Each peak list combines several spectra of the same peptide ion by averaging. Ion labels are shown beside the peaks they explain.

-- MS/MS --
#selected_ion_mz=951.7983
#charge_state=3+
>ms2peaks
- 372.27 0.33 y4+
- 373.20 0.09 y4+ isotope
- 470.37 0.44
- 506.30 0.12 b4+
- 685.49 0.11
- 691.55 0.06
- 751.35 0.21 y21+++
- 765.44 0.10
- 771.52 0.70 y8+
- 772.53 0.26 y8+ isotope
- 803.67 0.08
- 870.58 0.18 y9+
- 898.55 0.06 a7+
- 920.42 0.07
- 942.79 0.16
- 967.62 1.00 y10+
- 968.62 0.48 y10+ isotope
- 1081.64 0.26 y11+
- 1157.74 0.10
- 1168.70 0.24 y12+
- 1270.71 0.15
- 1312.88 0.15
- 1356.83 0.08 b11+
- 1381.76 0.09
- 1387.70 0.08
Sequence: YQITPWHTELSNNTSNPVSTNPPAGK
How sure: 0.90
Modified residues: none | Formula: C125H189N35O42 | Monoisotopic mass: 2852.3729 Da | Matched intensity: 72% | Residues whose order the peaks leave open: Y1-T4, W6-S11, N12-T14, S19-P22, P23-K26

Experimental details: Species of origin: Zea mays. Fragmentation method: HCD. MS2 resolution: low (0.5 m/z tolerance).